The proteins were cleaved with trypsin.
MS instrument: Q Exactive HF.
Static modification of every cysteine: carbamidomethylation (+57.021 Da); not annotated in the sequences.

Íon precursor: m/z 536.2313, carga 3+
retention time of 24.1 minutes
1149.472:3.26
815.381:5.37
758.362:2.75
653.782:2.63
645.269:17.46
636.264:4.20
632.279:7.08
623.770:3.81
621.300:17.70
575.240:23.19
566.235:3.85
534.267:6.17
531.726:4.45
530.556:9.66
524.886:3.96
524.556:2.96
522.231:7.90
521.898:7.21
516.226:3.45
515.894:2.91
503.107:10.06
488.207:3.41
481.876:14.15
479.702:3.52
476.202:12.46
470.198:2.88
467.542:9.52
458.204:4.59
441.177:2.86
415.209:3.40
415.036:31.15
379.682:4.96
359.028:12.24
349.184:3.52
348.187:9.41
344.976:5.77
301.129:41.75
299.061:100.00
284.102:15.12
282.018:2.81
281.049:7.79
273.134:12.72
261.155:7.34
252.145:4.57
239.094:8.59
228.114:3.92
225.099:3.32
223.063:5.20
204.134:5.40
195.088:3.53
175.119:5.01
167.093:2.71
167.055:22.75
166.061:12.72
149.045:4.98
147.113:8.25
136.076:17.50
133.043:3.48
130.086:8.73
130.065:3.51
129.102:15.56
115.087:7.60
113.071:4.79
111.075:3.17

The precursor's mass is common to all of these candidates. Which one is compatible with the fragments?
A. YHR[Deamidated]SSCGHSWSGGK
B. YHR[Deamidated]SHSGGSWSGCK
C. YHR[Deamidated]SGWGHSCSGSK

Which one? A, YHR[Deamidated]SSCGHSWSGGK.

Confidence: 0.90
Peaks accounted for: y1-H2O at 129.102; y1-NH3 at 130.086; C(cam) immonium at 133.043; Y immonium at 136.076; y1 at 147.113; y2 at 204.134; y3 at 261.155; a2 at 273.134; b2 at 301.129; y4 at 348.187; y7^2 at 379.682; y13^3 at 481.876; y9^2 at 488.207; p-NH3^3 at 530.556; y10^2 at 531.726; y5 at 534.267; y11-H2O^2 at 566.235; y11^2 at 575.240; y6 at 621.300; b5 at 632.279; y12-NH3^2 at 645.269; y12^2 at 653.782; y7 at 758.362; y8 at 815.381; y11 at 1149.472